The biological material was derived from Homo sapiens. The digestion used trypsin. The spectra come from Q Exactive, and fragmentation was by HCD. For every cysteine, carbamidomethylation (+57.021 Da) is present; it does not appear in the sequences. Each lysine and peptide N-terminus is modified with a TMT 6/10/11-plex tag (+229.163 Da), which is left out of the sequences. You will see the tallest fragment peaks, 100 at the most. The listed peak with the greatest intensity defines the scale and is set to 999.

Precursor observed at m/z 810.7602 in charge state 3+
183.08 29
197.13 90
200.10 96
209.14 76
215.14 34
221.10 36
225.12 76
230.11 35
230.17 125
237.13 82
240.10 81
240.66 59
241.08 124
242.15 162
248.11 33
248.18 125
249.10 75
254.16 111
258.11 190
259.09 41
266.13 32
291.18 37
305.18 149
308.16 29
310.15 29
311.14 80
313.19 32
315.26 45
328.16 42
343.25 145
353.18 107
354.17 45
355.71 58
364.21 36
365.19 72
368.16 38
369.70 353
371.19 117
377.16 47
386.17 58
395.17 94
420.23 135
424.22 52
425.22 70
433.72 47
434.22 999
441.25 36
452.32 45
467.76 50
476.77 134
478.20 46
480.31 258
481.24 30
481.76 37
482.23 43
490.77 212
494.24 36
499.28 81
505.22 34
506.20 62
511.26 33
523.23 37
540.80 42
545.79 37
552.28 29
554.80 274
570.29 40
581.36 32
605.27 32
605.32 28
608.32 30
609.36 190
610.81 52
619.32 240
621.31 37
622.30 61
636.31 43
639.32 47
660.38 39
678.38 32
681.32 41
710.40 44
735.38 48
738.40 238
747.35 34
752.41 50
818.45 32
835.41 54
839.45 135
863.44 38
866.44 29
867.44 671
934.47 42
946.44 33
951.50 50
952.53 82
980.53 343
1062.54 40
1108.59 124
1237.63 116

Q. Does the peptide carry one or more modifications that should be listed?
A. No, nothing to report.

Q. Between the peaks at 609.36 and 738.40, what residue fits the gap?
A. The residue mass of glutamate (E) is 129.04, which matches the gap of 129.04.

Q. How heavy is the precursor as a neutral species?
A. Take the m/z, subtract 1.00728, multiply what remains by 3, and you get 2429.259 Da.

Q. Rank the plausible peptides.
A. LHEEEIQELQAQIQEQHV
Match probability: 90%
Other contenders: nothing close

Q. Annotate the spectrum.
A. internal-QA 200.10 | internal-QE-CO 230.11 | tag ion 230.17 | y2-H2O 237.13 | internal-QE-H2O 240.10 | b2(2+) 240.66 | internal-EE-H2O 241.08 | internal-IQ 242.15 | y4-NH3(2+) 248.11 | internal-QE 258.11 | internal-EE 259.09 | internal-QH 266.13 | b3(2+) 305.18 | internal-LQA 313.19 | a1 315.26 | internal-QAQ 328.16 | b1 343.25 | internal-EIQ-H2O 353.18 | y3-H2O 365.19 | internal-QEQ-H2O 368.16 | b4(2+) 369.70 | internal-EIQ 371.19 | internal-EQH-H2O 377.16 | internal-QEQ 386.17 | internal-EQH 395.17 | b5-H2O(2+) 425.22 | b5(2+) 434.22 | internal-LQAQ 441.25 | a2 452.32 | b2 480.31 | b6-H2O(2+) 481.76 | b6(2+) 490.77 | y4-H2O 494.24 | internal-QEQH 523.23 | b7-H2O(2+) 545.79 | b7(2+) 554.80 | a3 581.36 | b3 609.36 | b8-NH3(2+) 610.81 | b8(2+) 619.32 | y5-H2O 622.30 | a4 710.40 | y6-H2O 735.38 | b4 738.40 | a5 839.45 | y7-H2O 863.44 | b5 867.44 | y8-H2O 934.47 | b14-NH3(2+) 951.50 | a6 952.53 | b6 980.53 | y9-H2O 1062.54 | b7 1108.59 | b8 1237.63

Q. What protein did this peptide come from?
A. Vimentin (VIM, P08670), residues 237 to 254.

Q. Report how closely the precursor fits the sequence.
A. The theoretical value, m/z 810.7536, yields a relative error of +8.1 ppm.

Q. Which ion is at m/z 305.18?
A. At m/z 305.18 the ion is b3(2+), which denotes the first 3 residues (LHE), charge 2+.